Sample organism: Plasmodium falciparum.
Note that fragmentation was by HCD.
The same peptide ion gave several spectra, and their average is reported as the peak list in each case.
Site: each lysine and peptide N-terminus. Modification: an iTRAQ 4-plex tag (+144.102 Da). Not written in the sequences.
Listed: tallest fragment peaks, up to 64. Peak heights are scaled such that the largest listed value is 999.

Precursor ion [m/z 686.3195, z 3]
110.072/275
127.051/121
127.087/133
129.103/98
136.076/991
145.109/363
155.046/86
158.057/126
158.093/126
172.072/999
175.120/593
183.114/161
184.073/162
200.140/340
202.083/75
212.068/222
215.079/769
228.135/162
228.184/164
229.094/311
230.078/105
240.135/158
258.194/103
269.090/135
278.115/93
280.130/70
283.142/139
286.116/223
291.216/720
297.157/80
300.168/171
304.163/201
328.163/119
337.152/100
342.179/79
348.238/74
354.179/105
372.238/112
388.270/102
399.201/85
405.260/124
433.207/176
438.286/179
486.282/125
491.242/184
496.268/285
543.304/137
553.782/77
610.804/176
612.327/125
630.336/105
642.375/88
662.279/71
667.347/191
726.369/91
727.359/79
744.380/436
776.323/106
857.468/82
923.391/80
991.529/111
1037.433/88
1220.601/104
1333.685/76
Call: INNGSNIYNFNNDEER (99%)
Theoretical neutral mass: 2055.9368 Da; Intensity explained: 35%; Order not fixed by the main ion series: N12-D13
Fragment matches:
110.072/275 unknown
127.051/121 unknown
127.087/133 unknown
129.103/98 unknown
136.076/991 imm. Y
145.109/363 whole tag
155.046/86 unknown
158.057/126 unknown
158.093/126 y1-17
172.072/999 unknown
175.120/593 y1
183.114/161 unknown
184.073/162 unknown
200.140/340 unknown
202.083/75 unknown
212.068/222 unknown
215.079/769 unknown
228.135/162 unknown
228.184/164 unknown
229.094/311 unknown
230.078/105 unknown
240.135/158 unknown
258.194/103 b1
269.090/135 unknown
278.115/93 unknown
280.130/70 unknown
283.142/139 unknown
286.116/223 internal NNG
291.216/720 unknown
297.157/80 unknown
300.168/171 unknown
304.163/201 y2
328.163/119 unknown
337.152/100 unknown
342.179/79 unknown
348.238/74 unknown
354.179/105 unknown
372.238/112 b2
388.270/102 unknown
399.201/85 unknown
405.260/124 unknown
433.207/176 y3
438.286/179 unknown
486.282/125 b3
491.242/184 unknown
496.268/285 unknown
543.304/137 b4
553.782/77 unknown
610.804/176 unknown
612.327/125 b5-18
630.336/105 b5
642.375/88 unknown
662.279/71 y5
667.347/191 unknown
726.369/91 b6-18
727.359/79 b6-17
744.380/436 b6
776.323/106 y6
857.468/82 b7
923.391/80 y7
991.529/111 unknown
1037.433/88 y8
1220.601/104 unknown
1333.685/76 unknown